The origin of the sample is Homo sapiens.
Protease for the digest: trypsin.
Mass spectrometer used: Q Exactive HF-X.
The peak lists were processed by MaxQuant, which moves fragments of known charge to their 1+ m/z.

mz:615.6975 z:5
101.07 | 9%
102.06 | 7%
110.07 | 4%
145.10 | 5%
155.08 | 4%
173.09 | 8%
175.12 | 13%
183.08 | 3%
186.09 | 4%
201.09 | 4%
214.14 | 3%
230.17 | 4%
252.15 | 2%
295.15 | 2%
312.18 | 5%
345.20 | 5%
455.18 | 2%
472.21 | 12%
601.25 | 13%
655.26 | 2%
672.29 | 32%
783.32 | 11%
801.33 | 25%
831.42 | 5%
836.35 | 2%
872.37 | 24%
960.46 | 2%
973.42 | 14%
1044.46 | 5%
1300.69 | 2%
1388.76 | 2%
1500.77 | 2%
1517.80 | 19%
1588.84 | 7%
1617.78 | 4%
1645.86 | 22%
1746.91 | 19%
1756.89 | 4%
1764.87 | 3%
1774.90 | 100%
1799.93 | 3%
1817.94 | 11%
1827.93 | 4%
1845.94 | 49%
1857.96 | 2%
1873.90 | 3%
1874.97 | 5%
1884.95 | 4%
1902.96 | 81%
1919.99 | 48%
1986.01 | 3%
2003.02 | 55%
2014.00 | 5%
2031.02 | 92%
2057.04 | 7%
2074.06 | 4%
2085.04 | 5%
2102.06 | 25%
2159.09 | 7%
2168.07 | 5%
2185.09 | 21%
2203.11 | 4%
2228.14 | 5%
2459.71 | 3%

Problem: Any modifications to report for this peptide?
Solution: Reportable modification: yes; a TMT 6/10/11-plex tag on the N-terminus, a TMT 6/10/11-plex tag on K8 and carbamidomethylation on C23.

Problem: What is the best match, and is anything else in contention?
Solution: [TMT6plex]-DAGSRDEK[TMT6plex]AEAGEAGQATAEAEC[Carbamidomethyl]HR
Certainty: high

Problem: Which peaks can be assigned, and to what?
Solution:
Q immonium: 101.07
E immonium: 102.06
H immonium: 110.07
int AT-CO: 145.10
int AT-H2O: 155.08
int AT: 173.09
y1: 175.12
int GQ: 186.09
y4^3: 201.09
tag ion: 230.17
y2-NH3: 295.15
y2: 312.18
b1: 345.20
y3-NH3: 455.18
y3: 472.21
y4: 601.25
y5-NH3: 655.26
y5: 672.29
y6-H2O: 783.32
y6: 801.33
b6: 831.42
y7: 872.37
b7: 960.46
y8: 973.42
y9: 1044.46
b8-NH3: 1300.69
b9: 1388.76
b10-NH3: 1500.77
b10: 1517.80
b11: 1588.84
b12: 1645.86
a13: 1746.91
b13-H2O: 1756.89
b13: 1774.90
a14: 1817.94
b14-H2O: 1827.93
b14: 1845.94
a15: 1874.97
b15-H2O: 1884.95
b15: 1902.96
a16: 2003.02
b16-NH3: 2014.00
b16: 2031.02
a17: 2074.06
b17-NH3: 2085.04
b17: 2102.06
b18-H2O: 2185.09
b18: 2203.11